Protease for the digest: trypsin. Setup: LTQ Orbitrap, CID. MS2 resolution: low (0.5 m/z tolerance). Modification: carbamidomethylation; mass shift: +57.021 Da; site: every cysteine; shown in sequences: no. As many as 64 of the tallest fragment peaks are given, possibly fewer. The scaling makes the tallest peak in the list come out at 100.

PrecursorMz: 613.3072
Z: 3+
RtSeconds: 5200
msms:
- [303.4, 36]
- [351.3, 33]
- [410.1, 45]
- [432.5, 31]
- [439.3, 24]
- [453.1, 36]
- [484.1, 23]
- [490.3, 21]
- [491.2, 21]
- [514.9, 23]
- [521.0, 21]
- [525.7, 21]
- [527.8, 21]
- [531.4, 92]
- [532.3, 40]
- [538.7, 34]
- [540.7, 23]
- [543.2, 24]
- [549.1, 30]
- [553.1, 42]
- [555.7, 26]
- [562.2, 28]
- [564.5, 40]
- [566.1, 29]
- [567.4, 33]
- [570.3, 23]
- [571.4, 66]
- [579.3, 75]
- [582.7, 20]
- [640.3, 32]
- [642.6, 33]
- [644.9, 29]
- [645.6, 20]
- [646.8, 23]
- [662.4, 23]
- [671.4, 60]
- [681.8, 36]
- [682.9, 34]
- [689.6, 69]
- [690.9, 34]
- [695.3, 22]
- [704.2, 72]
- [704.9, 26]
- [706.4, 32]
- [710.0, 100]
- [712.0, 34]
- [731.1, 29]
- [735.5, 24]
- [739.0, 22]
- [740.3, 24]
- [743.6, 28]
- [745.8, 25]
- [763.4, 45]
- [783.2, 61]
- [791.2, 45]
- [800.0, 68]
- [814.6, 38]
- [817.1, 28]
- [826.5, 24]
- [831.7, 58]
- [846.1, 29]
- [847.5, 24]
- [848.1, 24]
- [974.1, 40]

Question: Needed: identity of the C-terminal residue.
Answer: Residue: arginine (R).

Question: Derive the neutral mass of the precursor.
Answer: Neutral mass: 1836.900 Da; formula: (m/z − 1.00728) × 3.

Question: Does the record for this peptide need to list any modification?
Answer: Yes, it carries cyclisation to pyroglutamate on the N-terminus.

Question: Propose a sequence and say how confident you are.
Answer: [Gln->pyro-Glu]-QKEQEHMINWVEKR (prob. 98%)

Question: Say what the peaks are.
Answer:
| m/z | ion |
|---|---|
| 303.4 | y2 |
| 432.5 | y3 |
| 531.4 | y4 |
| 831.7 | y6 |
| 538.7 | y8^2+ |
| 671.4 | y10^2+ |
| 800.0 | y12^2+ |
| 763.4 | b6 |
| 704.2 | b11^2+ |
| 555.7 | b13^3+ |
| 645.6 | b10-H2O^2+ |
| 735.5 | y11^2+ or a6 |
| 532.3 | y4 isotope |